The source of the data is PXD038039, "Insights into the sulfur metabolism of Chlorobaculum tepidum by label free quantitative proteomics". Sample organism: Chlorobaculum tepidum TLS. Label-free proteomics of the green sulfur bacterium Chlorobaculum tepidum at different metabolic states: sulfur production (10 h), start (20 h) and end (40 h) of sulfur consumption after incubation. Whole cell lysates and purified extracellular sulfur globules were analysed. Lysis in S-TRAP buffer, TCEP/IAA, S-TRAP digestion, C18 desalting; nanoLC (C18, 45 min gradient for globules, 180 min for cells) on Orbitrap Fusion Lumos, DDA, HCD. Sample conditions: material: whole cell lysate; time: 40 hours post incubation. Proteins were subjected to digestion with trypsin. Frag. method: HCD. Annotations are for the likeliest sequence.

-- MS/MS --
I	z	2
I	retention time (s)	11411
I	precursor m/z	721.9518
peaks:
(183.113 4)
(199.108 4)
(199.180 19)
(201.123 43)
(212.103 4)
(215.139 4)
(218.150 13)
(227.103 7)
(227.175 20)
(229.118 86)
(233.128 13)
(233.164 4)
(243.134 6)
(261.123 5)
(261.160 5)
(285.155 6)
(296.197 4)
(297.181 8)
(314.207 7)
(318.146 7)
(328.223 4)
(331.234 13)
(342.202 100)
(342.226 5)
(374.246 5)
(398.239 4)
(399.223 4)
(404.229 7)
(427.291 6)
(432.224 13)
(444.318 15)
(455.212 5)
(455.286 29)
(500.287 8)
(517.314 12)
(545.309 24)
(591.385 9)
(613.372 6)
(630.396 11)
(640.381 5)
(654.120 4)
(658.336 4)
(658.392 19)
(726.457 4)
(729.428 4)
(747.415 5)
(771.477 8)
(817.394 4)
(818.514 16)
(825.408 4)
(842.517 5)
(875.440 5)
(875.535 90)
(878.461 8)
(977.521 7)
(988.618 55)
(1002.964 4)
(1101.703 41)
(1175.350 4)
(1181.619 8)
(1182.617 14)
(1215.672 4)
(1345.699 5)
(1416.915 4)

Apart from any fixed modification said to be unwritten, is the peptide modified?
No, nothing to report.

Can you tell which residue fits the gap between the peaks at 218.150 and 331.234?
Here the gap is 113.084, a match for leucine or isoleucine (L/I) with its residue mass of 113.084.

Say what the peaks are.
199.180 [LI-CO internal], 201.123 [a(2)], 218.150 [y(2)], 227.175 [LI internal], 229.118 [b(2)], 233.164 [LF-CO internal], 261.160 [LF internal], 285.155 [LGGG internal], 314.207 [a(3)], 331.234 [y(3)], 342.202 [b(3)], 374.246 [LFL internal], 427.291 [y(4)-NH3], 444.318 [y(4)], 455.286 [b(4)], 591.385 [y(5)], 818.514 [y(8)], 875.535 [y(9)], 988.618 [y(10)], 1101.703 [y(11)]

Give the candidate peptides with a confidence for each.
1. DLILLGGGLFLLAK (very high)

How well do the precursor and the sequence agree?
A theoretical m/z of 721.9527 puts the error at -1.2 ppm.

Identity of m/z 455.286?
The ion b(4) accounts for m/z 455.286: the first 4 residues (DLIL), charge 1+.

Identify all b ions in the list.
b2, b3 and b4.

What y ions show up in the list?
y2, y3, y4, y5, y8, y9, y10 and y11.